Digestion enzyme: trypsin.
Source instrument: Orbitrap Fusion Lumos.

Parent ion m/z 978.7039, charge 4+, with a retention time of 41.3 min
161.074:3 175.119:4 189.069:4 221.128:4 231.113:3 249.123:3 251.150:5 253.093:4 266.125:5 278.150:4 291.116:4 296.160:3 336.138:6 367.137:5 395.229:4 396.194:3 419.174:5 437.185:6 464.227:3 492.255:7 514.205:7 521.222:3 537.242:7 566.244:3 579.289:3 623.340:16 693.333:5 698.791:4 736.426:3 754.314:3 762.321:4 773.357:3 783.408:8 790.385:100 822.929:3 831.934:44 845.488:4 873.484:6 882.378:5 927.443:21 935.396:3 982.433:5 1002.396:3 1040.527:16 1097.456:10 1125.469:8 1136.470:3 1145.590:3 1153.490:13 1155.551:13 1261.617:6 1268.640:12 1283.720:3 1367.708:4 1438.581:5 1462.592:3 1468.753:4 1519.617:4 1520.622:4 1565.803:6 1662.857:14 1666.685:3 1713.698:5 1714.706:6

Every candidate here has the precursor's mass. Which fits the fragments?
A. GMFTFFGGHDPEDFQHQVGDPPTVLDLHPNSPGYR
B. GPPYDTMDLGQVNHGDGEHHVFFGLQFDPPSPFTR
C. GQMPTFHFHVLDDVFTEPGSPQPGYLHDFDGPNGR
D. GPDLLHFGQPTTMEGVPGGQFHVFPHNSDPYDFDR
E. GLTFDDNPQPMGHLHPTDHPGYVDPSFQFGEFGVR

Option A.

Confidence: almost certain, 99%
Assignments:
* 175.119 = y(1)
* 492.255 = y(4)
* 579.289 = y(5)
* 693.333 = y(6)
* 790.385 = y(7)
* 927.443 = y(8)
* 464.227 = y(8)++
* 1040.527 = y(9)
* 1155.551 = y(10)
* 1268.640 = y(11)
* 1367.708 = y(12)
* 1468.753 = y(13)
* 1565.803 = y(14)
* 783.408 = y(14)++
* 1662.857 = y(15)
* 831.934 = y(15)++
* 189.069 = b(2)
* 336.138 = b(3)
* 437.185 = b(4)
* 982.433 = b(9)
* 1097.456 = b(10)
* 1438.581 = b(13)
* 1713.698 = b(15)
* 1125.469 = b(20)++
* 773.357 = y(7)-NH3
* 822.929 = y(15)-H2O++
* 419.174 = b(4)-H2O
* 566.244 = b(5)-H2O
* 161.074 = a(2)
* 221.128 = int(FT-CO)
* 231.113 = int(FT-H2O)
* 249.123 = int(FT)
* 251.150 = int(LH)
* 253.093 = int(HD)
* 266.125 = int(QH)
* 278.150 = int(PPT-H2O)
* 296.160 = int(PPT)
* 367.137 = int(GGHD)
* 395.229 = int(PPTV)
* 396.194 = int(FTF)
* 623.340 = int(PPTVLD)
* 754.314 = int(PEDFQH)
* 1714.706 = b(15) 13C